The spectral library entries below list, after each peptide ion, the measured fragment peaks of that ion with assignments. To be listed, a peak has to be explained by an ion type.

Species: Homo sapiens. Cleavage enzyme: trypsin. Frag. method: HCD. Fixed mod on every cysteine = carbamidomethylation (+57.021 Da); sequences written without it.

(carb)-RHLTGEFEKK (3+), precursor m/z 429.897
(129.102,100) "y1-H2O"
(337.173,65) "b2"
(320.147,31) "b2-NH3"
(147.113,27) "y1"
(120.081,25) "immonium F"
(130.086,23) "y1-NH3"
(275.208,22) "y2"
(200.114,17) "b1"
(450.257,16) "b3"
(304.667,13) "b5²⁺"
(838.432,12) "y7"
(551.321,11) "y4"
(169.090,10) "b2²⁺"
(267.151,9) "b4-H2O²⁺"
(309.179,9) "a2"
(433.231,8) "b3-NH3"
(369.190,7) "b6²⁺"
(404.251,7) "y3"
(334.139,6) "GEF internal"
(288.120,6) "TGE internal"
(608.327,6) "b5"
(276.155,6) "b4²⁺"
(225.632,6) "b3²⁺"
(720.345,5) "b6-NH3"
(386.239,5) "y3-H2O"
(257.197,5) "y2-H2O"
(360.181,4) "b6-H2O²⁺"
(422.260,4) "a3"
(719.364,4) "b6-H2O"
(435.186,4) "TGEF internal"
(258.181,4) "y2-NH3"
(680.360,4) "y5"
(463.182,3) "GEFE internal"
Probability correct: 0.99

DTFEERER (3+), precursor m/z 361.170
(433.214,100) "y6²⁺"
(295.158,30) "y4²⁺"
(175.120,22) "y1"
(189.088,21) "a2"
(120.082,19) "immonium F"
(350.674,15) "y5-H2O²⁺"
(483.736,10) "y7²⁺"
(572.279,7) "y4-NH3"
(217.083,7) "b2"
(286.152,7) "y2-H2O"
(230.637,7) "y3²⁺"
(351.171,5) "y5-NH3²⁺"
(701.326,5) "y5-NH3"
(424.703,5) "y6-NH3²⁺"
(249.124,3) "TF internal"
(221.130,3) "TF-CO internal"
(304.162,2) "y2"
(231.114,2) "TF-H2O internal"
(112.087,2) "immonium R-NH3"
(474.732,2) "y7-H2O²⁺"
(158.094,2) "y1-NH3"
(443.237,2) "y3-NH3"
(589.304,2) "y4"
(277.119,2) "FE internal"
(199.072,1) "b2-H2O"
(355.166,1) "parent-H2O³⁺"
Probability correct: 0.99

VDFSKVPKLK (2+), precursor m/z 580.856
(129.102,100) "y1-H2O"
(120.081,69) "immonium F"
(485.345,56) "y4"
(147.113,45) "y1"
(130.086,34) "y1-NH3"
(531.322,33) "y9²⁺"
(473.811,30) "y8²⁺"
(215.102,22) "b2"
(260.196,21) "y2"
(676.362,21) "b6"
(187.107,20) "a2"
(235.108,20) "FS internal"
(799.535,19) "y7"
(584.409,17) "y5"
(226.154,16) "PK internal"
(216.135,9) "SK internal"
(712.506,9) "y6"
(571.851,7) "parent-H2O²⁺"
(467.332,7) "y4-H2O"
(577.294,7) "b5"
(658.351,6) "b6-H2O"
(207.113,5) "FS-CO internal"
(449.201,5) "b4"
(400.270,5) "y7²⁺"
Probability correct: 0.99

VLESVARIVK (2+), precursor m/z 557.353
(185.165,100) "a2"
(901.547,91) "y8"
(213.160,58) "b2"
(772.504,57) "y7"
(147.113,31) "y1"
(507.819,31) "y9²⁺"
(129.102,22) "y1-H2O"
(586.403,21) "y5"
(130.086,19) "y1-NH3"
(342.202,17) "b3"
(1014.630,14) "y9"
(755.443,14) "b7"
(685.471,13) "y6"
(868.533,12) "b8"
(967.601,11) "b9"
(442.274,9) "y8-H2O²⁺"
(883.538,9) "y8-H2O"
(243.133,8) "LE internal"
(378.223,8) "b7²⁺"
(246.181,7) "y2"
(215.139,6) "LE-CO internal"
(386.756,5) "y7²⁺"
(939.603,4) "a9"
(840.529,4) "a8"
(515.364,4) "y4"
(411.223,4) "b4-H2O"
(102.055,3) "immonium E"
(429.234,3) "b4"
(727.448,3) "a7"
(434.769,3) "b8²⁺"
(754.496,2) "y7-H2O"
(199.072,2) "ES-H2O internal"
(359.263,2) "y3"
(314.207,2) "a3"
(217.081,2) "ES internal"
(498.815,2) "y9-H2O²⁺"
Probability correct: 0.99